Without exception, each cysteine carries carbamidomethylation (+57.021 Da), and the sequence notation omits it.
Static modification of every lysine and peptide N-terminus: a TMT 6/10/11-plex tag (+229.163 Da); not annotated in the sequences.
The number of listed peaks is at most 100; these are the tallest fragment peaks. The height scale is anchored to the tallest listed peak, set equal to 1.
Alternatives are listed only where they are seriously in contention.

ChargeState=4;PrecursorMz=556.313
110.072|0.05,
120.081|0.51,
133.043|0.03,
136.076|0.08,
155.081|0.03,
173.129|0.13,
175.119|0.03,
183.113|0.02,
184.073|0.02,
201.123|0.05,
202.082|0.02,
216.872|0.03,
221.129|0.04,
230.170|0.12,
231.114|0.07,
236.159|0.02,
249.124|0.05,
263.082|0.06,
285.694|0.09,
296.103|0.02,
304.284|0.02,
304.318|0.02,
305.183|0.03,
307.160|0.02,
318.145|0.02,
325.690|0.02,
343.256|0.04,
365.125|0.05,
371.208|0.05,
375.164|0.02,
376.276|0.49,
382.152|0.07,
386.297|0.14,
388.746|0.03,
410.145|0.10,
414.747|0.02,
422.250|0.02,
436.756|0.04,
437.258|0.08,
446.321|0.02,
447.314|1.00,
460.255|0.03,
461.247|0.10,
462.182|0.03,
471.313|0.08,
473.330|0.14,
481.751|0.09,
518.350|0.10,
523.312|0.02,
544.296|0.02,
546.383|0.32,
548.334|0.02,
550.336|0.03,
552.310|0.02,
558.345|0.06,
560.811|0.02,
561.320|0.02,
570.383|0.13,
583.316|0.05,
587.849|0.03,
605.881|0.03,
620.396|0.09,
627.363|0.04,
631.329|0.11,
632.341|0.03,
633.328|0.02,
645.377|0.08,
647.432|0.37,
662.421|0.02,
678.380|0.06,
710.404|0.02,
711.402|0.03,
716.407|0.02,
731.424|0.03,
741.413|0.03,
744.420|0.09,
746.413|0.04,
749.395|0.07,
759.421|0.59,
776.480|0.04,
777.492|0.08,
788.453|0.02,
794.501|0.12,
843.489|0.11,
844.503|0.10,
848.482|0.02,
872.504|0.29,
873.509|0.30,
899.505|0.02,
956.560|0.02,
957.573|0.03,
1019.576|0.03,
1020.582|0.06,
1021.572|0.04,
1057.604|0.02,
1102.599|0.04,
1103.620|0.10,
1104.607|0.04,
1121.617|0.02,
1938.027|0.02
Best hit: EANSIVITPGYGLCAAK
Probability correct: 99%
Modifications: only the fixed ones; Elemental formula: C93[13C]8H166N22[15N]2O29S; Calculated mass: 2221.2182 Da; Backbone bonds with an ion: 11 of 16; Taxon: Rattus norvegicus; Measured neutral mass: 2221.223 Da; Order not fixed by the main ion series: E1-N3, P9-Y11, G12-L13
Matched peaks: 376.276 y1 | 447.314 y2 | 518.350 y3 | 678.380 y4 | 848.482 y6 | 583.316 y9^2+ | 544.296 b3 | 631.329 b4 | 744.420 b5 | 843.489 b6 | 956.560 b7 | 1057.604 b8 | 741.413 prec^3+ | 318.145 internal PGY | 375.164 internal PGYG | 133.043 imm(C(cam)) | 136.076 imm(Y) | 230.170 tag ion

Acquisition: This sample is of Rattus norvegicus origin. Protease used: trypsin. Fragmentation by HCD; spectra measured on Q Exactive HF.